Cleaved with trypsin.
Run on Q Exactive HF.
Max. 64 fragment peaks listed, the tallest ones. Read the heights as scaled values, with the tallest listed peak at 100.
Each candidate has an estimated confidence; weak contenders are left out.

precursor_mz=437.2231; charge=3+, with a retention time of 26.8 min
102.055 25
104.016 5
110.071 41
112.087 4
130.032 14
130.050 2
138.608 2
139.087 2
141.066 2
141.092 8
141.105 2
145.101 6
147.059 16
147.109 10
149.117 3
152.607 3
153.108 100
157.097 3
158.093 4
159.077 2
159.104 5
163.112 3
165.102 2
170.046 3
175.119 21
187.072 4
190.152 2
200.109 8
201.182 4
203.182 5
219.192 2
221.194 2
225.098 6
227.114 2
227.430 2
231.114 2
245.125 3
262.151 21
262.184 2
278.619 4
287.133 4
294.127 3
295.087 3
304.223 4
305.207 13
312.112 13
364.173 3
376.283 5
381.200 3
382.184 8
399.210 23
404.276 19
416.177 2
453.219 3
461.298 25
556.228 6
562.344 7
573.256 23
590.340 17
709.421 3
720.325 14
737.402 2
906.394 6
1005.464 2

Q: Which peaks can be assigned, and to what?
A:
immonium H: 110.07
b2: 461.30
immonium E: 102.06
y3: 399.21
y4: 573.26
y2: 262.15
y1: 175.12
b1: 404.28
b3: 590.34
y5: 720.33
internal C[+71.0371]H: 312.11
y3^2: 200.11
y3-17: 382.18
a3: 562.34
y4-17: 556.23
y7: 906.39
internal HS: 225.10
a1: 376.28
internal GE: 187.07
immonium R-17: 112.09
y4^2: 287.13
y4-17^2: 278.62
y1-17: 158.09
y2-17: 245.13
y3-18: 381.20
a4: 709.42
b4: 737.40
internal GE-28: 159.08
y6-18^2: 416.18

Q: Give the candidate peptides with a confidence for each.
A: [+304.2054]-VGEFC[+71.0371]HSR - 90%

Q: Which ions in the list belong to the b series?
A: b1, b2, b3 and b4.